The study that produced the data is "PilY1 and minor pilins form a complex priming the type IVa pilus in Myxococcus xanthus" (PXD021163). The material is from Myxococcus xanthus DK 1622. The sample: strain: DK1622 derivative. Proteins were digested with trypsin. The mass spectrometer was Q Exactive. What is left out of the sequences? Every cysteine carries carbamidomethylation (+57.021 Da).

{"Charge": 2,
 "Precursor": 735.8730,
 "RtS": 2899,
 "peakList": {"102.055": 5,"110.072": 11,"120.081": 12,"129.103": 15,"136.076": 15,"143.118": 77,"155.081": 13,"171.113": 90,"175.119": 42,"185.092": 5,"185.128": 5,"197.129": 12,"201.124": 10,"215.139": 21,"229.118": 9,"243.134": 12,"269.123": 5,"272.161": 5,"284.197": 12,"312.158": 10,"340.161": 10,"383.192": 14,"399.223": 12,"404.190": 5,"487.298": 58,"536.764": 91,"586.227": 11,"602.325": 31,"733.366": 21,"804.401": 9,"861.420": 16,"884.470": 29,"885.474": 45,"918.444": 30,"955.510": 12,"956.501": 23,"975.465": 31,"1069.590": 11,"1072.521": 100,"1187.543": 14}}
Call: AVLDPGGGAMDGLAAR
Reliability: confident
Mods: none; Calculated monoisotopic mass: 1469.7297 Da; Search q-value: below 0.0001; Organism: Myxococcus xanthus; Measured neutral mass: 1469.731 Da
Peak labels: 143.12 [a_2], 155.08 [internal-PG], 171.11 [b_2], 175.12 [y_1], 185.13 [internal-LA], 201.12 [internal-LD-CO], 229.12 [internal-LD], 269.12 [internal-PGGG], 284.20 [b_3], 340.16 [internal-PGGGA], 383.19 [internal-LDPG], 399.22 [b_4], 487.30 [y_5], 536.76 [y_12++], 602.33 [y_6], 733.37 [y_7], 804.40 [y_8], 861.42 [y_9], 918.44 [y_10], 975.47 [y_11], 1072.52 [y_12], 1187.54 [y_13]